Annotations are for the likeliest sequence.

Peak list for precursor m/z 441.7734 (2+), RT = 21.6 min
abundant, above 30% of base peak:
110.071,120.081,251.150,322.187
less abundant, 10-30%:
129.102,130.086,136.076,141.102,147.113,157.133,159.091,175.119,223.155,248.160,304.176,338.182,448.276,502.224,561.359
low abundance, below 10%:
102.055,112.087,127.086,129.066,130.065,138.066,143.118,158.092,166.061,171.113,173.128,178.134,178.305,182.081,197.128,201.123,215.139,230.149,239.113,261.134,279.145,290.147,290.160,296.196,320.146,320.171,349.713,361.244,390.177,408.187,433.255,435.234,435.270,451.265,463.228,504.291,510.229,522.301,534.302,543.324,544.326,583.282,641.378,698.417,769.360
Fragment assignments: 110.071 (imm H), 129.102 (y1-H2O), 130.086 (y1-NH3), 147.113 (y1), 157.133 (a2), 173.128 (int. LS-CO), 197.128 (int. LT-H2O), 201.123 (int. LS), 215.139 (int. LT), 223.155 (int. LH-CO), 230.149 (y2-H2O), 248.160 (y2), 251.150 (int. LH), 304.176 (b3-H2O), 320.171 (int. HLS-H2O), 322.187 (b3), 338.182 (int. HLS), 349.713 (y6²⁺), 361.244 (y3), 433.255 (precursor-NH3²⁺), 435.270 (b4), 448.276 (y4), 451.265 (int. LHLS), 504.291 (b5-H2O), 522.301 (b5), 561.359 (y5), 698.417 (y6)
ID: ALHLSLTK
How sure: very high
Calculated mass: 881.5335 Da; Mass error: -1.4 ppm; Intensity explained: 62%; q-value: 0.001; Protein: Cytochrome b-c1 complex subunit 7 (O3P69_011198, A0AAW0SWE5); Taxon: Scylla paramamosain; Precursor neutral mass: 881.532 Da; Order taken from the database: A1-L2

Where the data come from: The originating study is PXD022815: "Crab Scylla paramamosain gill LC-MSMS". The sample derives from Scylla paramamosain. For digestion, trypsin was used. Spectra from Orbitrap Fusion Lumos, fragmentation method HCD.